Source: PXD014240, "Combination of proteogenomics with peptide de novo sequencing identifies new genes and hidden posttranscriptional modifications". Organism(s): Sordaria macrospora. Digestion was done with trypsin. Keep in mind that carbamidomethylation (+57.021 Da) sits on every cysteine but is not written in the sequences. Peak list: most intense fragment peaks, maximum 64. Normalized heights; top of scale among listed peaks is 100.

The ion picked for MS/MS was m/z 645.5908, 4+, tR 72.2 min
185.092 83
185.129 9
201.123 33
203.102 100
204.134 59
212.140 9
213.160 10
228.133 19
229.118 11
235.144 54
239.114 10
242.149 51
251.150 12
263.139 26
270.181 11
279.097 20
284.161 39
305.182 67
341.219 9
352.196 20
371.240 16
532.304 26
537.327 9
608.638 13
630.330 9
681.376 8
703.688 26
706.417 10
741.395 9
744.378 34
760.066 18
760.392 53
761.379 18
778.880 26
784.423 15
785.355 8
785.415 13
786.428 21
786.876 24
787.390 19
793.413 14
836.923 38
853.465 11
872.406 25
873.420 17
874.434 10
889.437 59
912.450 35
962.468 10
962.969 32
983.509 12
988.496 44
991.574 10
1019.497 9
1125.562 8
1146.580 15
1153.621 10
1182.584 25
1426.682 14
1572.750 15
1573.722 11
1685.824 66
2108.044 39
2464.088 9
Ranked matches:
1) TTVGLALTHLFGWGHVQNDNITGK - 0.99
PTMs: none
Error: +1.9 ppm
Explained intensity: 58%
Cleavages seen: 14 of 23
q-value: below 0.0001
Species: Sordaria macrospora
Measured neutral mass: 2578.334 Da
Assignments:
185.092 83 b2-H2O
185.129 9 internal LA
201.123 33 y4-NH3^2
203.102 100 b2
204.134 59 y2
212.140 9 ?
213.160 10 ?
228.133 19 internal VQ
229.118 11 ?
235.144 54 ?
239.114 10 internal TH
242.149 51 internal GLA
251.150 12 internal HL
263.139 26 ?
270.181 11 internal VGL
279.097 20 ?
284.161 39 b3-H2O
305.182 67 y3
341.219 9 internal VGLA
352.196 20 internal LTH
371.240 16 ?
532.304 26 y5
537.327 9 ?
608.638 13 ?
630.330 9 ?
681.376 8 ?
703.688 26 ?
706.417 10 ?
741.395 9 ?
744.378 34 ?
760.066 18 y21^3
760.392 53 ?
761.379 18 y7
778.880 26 ?
784.423 15 ?
785.355 8 ?
785.415 13 ?
786.428 21 ?
786.876 24 y14^2
787.390 19 ?
793.413 14 ?
836.923 38 ?
853.465 11 ?
872.406 25 y8-NH3
873.420 17 ?
874.434 10 ?
889.437 59 y8
912.450 35 ?
962.468 10 y17^2
962.969 32 ?
983.509 12 ?
988.496 44 y9
991.574 10 ?
1019.497 9 ?
1125.562 8 y10
1146.580 15 ?
1153.621 10 ?
1182.584 25 y11
1426.682 14 ?
1572.750 15 y14
1573.722 11 ?
1685.824 66 y15
2108.044 39 y19
2464.088 9 ?